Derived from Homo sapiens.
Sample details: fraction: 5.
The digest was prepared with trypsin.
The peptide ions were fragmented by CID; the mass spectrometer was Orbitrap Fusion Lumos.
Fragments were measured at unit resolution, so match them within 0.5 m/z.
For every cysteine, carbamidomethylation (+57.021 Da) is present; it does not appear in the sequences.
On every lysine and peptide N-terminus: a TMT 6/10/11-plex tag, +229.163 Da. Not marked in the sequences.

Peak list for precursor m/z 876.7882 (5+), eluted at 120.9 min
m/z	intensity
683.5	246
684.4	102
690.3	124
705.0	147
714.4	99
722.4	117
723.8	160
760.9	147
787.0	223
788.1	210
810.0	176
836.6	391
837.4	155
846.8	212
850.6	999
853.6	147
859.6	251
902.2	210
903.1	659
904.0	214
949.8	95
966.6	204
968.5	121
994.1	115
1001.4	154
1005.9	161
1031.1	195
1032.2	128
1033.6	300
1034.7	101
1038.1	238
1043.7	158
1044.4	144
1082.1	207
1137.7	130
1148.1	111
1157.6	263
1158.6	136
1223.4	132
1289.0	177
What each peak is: {"b5": 683.5, "b5 M+1": 684.4, "y16(2+)": 903.1, "y8": 966.6, "y17(2+)": 968.5, "b19(2+)": 1043.7, "y20(2+)": 1148.1, "b9": 1157.6, "b22(2+)": 1223.4, "b23(2+)": 1289.0}
Top hit: LGLGIDEDDPTADDTSAAVTEEMPPLEGDDDTSRMEEVD (prob. 60%); alternatively anything else (prob. 40%)
Measured neutral mass: 4378.905 Da